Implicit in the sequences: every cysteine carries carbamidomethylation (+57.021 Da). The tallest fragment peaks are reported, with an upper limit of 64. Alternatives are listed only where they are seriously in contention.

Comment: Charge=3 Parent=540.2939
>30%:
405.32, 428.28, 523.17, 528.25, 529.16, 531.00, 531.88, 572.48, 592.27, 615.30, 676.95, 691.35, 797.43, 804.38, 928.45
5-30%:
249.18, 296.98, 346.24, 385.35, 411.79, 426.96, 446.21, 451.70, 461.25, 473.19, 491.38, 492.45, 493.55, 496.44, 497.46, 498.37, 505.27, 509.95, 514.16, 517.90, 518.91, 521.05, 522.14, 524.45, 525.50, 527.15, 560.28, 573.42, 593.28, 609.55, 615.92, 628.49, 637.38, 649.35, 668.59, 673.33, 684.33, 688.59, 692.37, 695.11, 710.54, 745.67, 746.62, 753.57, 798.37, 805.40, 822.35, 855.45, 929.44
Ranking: {"LIRDEGLMVMDKAK": 0.99}
Elemental formula: C69H123N19O21S2
Precursor error: +1.0 ppm
Cleavages seen: 8 of 13
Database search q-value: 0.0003
Species: Mus musculus
Marked peaks: 346.24 y3, 411.79 y7++, 461.25 y4, 498.37 b4, 514.16 b9++, 592.27 y5, 593.28 y5 M+1, 637.38 b11++, 673.33 y6-H2O, 684.33 b6, 691.35 y6, 692.37 y6 M+1, 753.57 y13++, 797.43 b7, 798.37 b7 M+1, 822.35 y7, 928.45 b8, 929.44 b8 M+1

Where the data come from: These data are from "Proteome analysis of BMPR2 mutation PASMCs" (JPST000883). The sample derives from Mus musculus. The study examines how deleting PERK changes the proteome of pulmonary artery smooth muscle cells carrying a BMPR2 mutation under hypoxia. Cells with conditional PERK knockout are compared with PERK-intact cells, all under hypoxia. Sample details: material: pulmonary artery smooth muscle cells; treatment: hypoxia. Proteolysis: trypsin. The instrument was Orbitrap Fusion ETD. Expect fragment mass errors of up to 0.5 m/z.